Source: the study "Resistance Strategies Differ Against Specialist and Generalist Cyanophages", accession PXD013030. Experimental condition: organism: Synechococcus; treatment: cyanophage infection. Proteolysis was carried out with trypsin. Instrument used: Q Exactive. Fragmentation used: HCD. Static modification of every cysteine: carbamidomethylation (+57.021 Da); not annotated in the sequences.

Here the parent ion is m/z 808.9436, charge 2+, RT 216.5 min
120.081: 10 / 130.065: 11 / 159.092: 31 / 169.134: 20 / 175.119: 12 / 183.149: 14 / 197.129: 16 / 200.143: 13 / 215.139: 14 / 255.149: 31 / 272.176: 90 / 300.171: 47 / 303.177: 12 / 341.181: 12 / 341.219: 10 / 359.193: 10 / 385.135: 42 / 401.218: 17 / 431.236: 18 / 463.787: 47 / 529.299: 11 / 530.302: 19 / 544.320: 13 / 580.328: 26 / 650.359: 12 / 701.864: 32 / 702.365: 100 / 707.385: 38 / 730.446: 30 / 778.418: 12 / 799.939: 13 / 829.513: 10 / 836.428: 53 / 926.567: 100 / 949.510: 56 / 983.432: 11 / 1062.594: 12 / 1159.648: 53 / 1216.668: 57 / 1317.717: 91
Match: WLTGPILEYIQQR
Confidence: 99%
Formula: C76H117N19O20 | Error: +0.3 ppm | Order not shown by the fragments: W1-L2
Fragment matches: y1 at 175.119, y2 at 303.177, y3 at 431.236, y4 at 544.320, y5 at 707.385, y6 at 836.428, y7 at 949.510, y8 at 1062.594, y9 at 1159.648, y9^2 at 580.328, y10 at 1216.668, y11 at 1317.717, b2 at 300.171, b3 at 401.218, a2 at 272.176, parent-H2O^2 at 799.939, int. LT-H2O at 197.129, int. LT at 215.139, imm W at 159.092